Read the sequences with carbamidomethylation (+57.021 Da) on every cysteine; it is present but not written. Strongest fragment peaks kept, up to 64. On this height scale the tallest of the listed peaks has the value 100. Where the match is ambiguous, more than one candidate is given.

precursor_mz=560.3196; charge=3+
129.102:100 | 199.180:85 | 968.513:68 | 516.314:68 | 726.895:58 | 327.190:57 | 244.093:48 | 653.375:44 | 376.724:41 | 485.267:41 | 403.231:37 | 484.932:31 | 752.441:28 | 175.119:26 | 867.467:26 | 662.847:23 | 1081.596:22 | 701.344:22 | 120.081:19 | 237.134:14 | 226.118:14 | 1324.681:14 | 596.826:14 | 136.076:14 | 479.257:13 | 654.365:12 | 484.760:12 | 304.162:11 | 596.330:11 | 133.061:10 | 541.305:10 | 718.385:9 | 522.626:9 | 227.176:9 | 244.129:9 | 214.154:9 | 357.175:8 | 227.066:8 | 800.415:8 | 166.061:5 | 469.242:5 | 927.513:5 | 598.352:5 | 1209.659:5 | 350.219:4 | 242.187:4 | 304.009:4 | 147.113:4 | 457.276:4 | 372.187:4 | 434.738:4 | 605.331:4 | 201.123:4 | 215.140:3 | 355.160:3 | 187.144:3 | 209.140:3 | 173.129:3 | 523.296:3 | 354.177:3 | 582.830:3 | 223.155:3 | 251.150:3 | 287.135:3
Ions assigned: y1 +R (175.119), y2 +E (304.162), y3 +V (403.231), y4 +L (516.314), y5 +H (653.375), y5²⁺ (327.190), y6 +V (752.441), y6²⁺ (376.724), y7 +D (867.467), y8 +T (968.513), y8²⁺ (484.760), y9 +I (1081.596), y9²⁺ (541.305), y10 +Q (1209.659), y10²⁺ (605.331), y11 +D (1324.681), y11²⁺ (662.847), y12²⁺ +K (726.895), y12³⁺ (484.932), y13³⁺ +I (522.626), b2 +LI (227.176), b5 +KDQ (598.352), b8 +ITD (927.513), y2-NH3 (287.135), y10-H2O²⁺ (596.330), y10-NH3²⁺ (596.826), y12-NH3²⁺ (718.385), a2 (199.180), internal IT-CO (187.144), internal VH-CO (209.140), internal IT (215.140), internal HL-CO (223.155), internal VH (237.134), internal IK (242.187), internal DQ (244.093), internal KD (244.129), internal HL (251.150), internal VHL (350.219), internal DQI (357.175), internal KDQ (372.187), y12³⁺ M+1 (485.267)
Peptide candidates:
1. LIKDQITDVHLVER (0.99)
Modified residues: none; Calculated mass: 1677.9414 Da; Intensity explained: 76%; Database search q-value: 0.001; From protein: Ubl carboxyl-terminal hydrolase 18 (USP18, Q9UMW8); Location: 150-163; Species: Homo sapiens; Neutral mass: 1677.937 Da; Cleavage: one end was not made by the enzyme

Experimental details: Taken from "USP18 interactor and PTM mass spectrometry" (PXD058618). Sample from Homo sapiens. The sample was digested using trypsin. The peptide ions were fragmented by HCD; the mass spectrometer was Q Exactive HF.